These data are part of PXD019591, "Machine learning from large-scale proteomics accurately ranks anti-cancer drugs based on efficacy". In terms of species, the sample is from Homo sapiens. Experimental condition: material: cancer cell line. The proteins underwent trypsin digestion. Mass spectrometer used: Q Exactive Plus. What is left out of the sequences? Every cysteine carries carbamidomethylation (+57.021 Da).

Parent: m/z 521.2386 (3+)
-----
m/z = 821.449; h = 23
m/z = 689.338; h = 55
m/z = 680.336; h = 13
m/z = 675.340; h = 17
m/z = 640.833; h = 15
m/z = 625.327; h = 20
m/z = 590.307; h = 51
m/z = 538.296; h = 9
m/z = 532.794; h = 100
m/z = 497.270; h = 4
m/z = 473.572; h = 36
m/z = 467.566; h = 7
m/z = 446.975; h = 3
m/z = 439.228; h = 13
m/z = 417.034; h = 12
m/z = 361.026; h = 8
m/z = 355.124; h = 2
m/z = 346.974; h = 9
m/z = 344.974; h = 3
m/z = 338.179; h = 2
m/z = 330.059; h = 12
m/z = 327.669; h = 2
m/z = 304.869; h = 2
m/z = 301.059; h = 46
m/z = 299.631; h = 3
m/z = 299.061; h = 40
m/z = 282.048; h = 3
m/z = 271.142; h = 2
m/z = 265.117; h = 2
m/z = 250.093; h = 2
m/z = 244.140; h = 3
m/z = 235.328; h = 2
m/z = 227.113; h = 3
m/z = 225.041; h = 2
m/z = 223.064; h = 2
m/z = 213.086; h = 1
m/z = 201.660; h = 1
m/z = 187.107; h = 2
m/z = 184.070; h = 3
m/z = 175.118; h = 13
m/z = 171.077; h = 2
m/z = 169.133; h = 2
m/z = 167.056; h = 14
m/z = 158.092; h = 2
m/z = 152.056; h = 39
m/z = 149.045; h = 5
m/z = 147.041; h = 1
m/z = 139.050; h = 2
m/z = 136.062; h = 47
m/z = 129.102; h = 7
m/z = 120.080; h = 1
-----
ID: NS(+79.97)TDSRPVSVTYR [0.99]
Calculated monoisotopic mass: 1560.6934 Da; Intensity explained: 41%; Bonds covered: 9 of 12; Taxon: Homo sapiens; Residues the ladder does not order: N1-S2, S5-R6, P7-V8
Explained peaks: {"y9++": 532.79, "y10++": 590.31, "y7": 821.45, "y5": 625.33, "y12-H3PO4++": 675.34, "y11++": 640.83, "y1": 175.12, "y3": 439.23, "y4": 538.30, "b2-H3PO4": 184.07, "b2": 282.05, "internal SR": 244.14, "y2": 338.18, "y1-NH3": 158.09, "internal TY": 265.12, "internal VS": 187.11}